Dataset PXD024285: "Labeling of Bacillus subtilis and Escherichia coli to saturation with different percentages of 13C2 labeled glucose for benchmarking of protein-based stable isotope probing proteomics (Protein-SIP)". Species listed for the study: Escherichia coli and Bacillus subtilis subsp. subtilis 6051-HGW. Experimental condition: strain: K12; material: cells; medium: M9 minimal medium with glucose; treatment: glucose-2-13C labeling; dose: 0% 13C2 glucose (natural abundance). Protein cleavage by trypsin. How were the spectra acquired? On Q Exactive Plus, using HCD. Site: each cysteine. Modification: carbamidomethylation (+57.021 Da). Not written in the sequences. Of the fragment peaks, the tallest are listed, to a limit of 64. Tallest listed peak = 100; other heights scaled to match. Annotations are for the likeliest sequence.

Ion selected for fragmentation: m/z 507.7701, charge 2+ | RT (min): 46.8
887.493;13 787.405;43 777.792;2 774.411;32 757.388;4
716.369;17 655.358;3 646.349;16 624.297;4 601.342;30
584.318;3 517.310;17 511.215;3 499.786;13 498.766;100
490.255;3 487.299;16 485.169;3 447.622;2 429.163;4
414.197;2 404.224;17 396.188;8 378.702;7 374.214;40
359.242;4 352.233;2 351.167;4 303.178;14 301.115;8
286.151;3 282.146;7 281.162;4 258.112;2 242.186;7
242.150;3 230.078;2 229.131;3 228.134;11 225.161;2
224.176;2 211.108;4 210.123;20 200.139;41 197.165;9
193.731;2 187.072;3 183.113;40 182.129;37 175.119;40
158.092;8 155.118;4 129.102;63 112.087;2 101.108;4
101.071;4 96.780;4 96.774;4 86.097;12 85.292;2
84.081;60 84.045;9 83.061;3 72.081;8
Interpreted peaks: 72.081 is Imm-V, 84.045 is Imm-Q-NH3, 86.097 is Imm-L/I, 101.071 is a1+, 112.087 is Imm-R-NH3, 158.092 is y1-NH3+, 175.119 is y1+, 187.072 is int. AD, 200.139 is a2+, 210.123 is b2-H2O+, 211.108 is b2-NH3+, 228.134 is b2+, 230.078 is int. DN, 281.162 is b3-H2O+, 282.146 is b3-NH3+, 286.151 is y2-NH3+, 301.115 is int. ADN, 303.178 is y2+, 374.214 is y3+, 396.188 is b4-H2O+, 414.197 is b4+, 487.299 is y4+, 498.766 is parent-H2O++, 511.215 is b5-NH3+, 584.318 is y5-NH3+, 601.342 is y5+, 624.297 is b6-NH3+, 716.369 is y6+, 787.405 is y7+
First choice: QVADNLAQR [0.99]
Precursor error: +0.2 ppm
Matched intensity: 54%
Cleavages seen: 7 of 8
Likely co-fragmented peptide: KLQELGATR/2 at m/z 508.30, with 242.186 is b2+, 404.224 is y4+, 517.310 is y5+, 646.349 is y6+, 774.411 is y7+, 887.493 is y8+